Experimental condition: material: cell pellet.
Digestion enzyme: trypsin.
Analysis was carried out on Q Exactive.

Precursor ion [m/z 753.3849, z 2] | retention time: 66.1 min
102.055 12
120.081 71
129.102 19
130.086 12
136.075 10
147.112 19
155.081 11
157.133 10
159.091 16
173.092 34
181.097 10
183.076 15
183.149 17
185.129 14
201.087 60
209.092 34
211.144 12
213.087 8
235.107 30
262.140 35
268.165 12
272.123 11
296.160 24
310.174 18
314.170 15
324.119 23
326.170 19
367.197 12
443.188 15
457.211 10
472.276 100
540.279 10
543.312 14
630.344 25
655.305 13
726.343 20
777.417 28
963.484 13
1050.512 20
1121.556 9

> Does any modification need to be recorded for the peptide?
Negative.

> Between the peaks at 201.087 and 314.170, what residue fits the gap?
The distance between the peaks is 113.083, which fits the residue mass of leucine or isoleucine (L/I), 113.084.

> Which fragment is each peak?
147.11  y1 +K
262.14  y2 +D
472.28  y4 +PI
543.31  y5 +A
630.34  y6 +S
777.42  y7 +F
963.48  y8 +W
1121.56  y10 +AS
201.09  b2 +EA
314.17  b3 +I
129.10  y1-H2O
130.09  y1-NH3
183.08  b2-H2O
296.16  b3-H2O
367.20  b4-H2O
102.06  a1
173.09  a2
157.13  internal AI-CO
183.15  internal PI-CO
185.13  internal AI
211.14  internal PI
235.11  internal FS
326.17  internal PID
120.08  imm F
159.09  imm W

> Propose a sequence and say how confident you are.
EAIAASWFSAPIDK, probability 99%